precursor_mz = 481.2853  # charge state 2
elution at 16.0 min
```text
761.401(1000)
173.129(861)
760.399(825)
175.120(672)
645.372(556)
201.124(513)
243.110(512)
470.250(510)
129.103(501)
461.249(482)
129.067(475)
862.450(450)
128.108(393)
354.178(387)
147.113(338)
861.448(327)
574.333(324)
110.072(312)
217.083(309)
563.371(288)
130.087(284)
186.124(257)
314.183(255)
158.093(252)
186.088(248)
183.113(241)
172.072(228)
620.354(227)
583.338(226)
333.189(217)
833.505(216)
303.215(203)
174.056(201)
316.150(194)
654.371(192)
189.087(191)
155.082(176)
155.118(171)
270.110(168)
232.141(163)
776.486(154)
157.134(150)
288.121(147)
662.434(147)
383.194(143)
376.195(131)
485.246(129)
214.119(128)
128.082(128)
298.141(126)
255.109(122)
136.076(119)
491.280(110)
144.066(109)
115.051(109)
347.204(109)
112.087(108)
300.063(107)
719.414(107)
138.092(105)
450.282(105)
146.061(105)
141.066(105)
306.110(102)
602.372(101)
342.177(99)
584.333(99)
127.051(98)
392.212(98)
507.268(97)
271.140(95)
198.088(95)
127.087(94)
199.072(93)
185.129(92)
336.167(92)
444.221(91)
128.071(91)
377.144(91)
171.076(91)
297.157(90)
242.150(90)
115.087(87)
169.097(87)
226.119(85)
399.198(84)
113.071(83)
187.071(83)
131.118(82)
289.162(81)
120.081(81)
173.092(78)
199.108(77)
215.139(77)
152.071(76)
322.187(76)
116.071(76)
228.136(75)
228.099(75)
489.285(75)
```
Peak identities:
* 147.113 = y1
* 303.215 = y2
* 450.282 = y3
* 563.371 = y4
* 662.434 = y5
* 776.486 = y6
* 833.505 = y7
* 129.067 = b1
* 186.088 = b2
* 399.198 = b4
* 129.103 = y1-H2O
* 130.087 = y1-NH3
* 158.093 = a2
* 112.087 = immonium R-NH3
* 120.081 = immonium F
Candidate sequences:
1. [Carbamidomethyl]-AGNVIFRK (tentative, 40%)
2. other (tentative, 60%)
Precursor neutral mass: 960.556 Da

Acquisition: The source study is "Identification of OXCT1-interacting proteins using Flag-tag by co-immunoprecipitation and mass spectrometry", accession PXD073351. Organism(s): Homo sapiens. Sample conditions: strain: Huh7; material: cells; extract: Flag immunoprecipitate, in-gel trypsin digest. For digestion, trypsin was used. These are HCD spectra acquired on Q Exactive HF-X.